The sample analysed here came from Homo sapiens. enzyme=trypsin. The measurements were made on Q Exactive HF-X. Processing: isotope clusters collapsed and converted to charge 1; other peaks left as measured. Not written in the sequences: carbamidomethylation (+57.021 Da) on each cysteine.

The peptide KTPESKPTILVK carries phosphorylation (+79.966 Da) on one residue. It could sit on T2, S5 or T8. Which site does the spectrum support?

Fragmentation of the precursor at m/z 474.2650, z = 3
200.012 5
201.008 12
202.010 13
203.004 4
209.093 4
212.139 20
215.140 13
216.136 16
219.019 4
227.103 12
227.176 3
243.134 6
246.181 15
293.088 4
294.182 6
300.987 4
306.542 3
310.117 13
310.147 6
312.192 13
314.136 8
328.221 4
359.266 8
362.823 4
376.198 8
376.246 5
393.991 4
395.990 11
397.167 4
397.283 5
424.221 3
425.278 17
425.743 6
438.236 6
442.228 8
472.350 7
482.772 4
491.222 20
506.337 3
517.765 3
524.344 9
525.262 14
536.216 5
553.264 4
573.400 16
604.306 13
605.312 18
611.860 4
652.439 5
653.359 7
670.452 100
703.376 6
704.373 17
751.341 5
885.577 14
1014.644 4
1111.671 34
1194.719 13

Site assignment: T2 (KT[+79.9663]PESKPTILVK). Supporting ion data: b2 at 310.117, y8 at 885.577 and y10 at 1111.671. Fit: T2, not S5. Checked against y5 at 573.400, y6 at 670.452 and y10 at 1111.671: T2 fits, no fit for T8.

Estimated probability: 99%
Peak annotations: internal PE-H2O at 209.093, b2-H3PO4 at 212.139, internal TI at 215.140, internal SK at 216.136, internal PE at 227.103, internal IL at 227.176, y2 at 246.181, b2-NH3 at 293.088, internal PTI-H2O at 294.182, b2 at 310.117, internal PTI at 312.192, internal PES at 314.136, internal TIL at 328.221, y3 at 359.266, internal PTIL at 425.278, b4-H3PO4 at 438.236, internal PESK at 442.228, y4 at 472.350, b9-H3PO4^2 at 482.772, internal PTILV at 524.344, b4 at 536.216, y5 at 573.400, y6-H2O at 652.439, b6-H3PO4 at 653.359, y6 at 670.452, b6 at 751.341, y8 at 885.577, y10 at 1111.671, y11-H3PO4 at 1194.719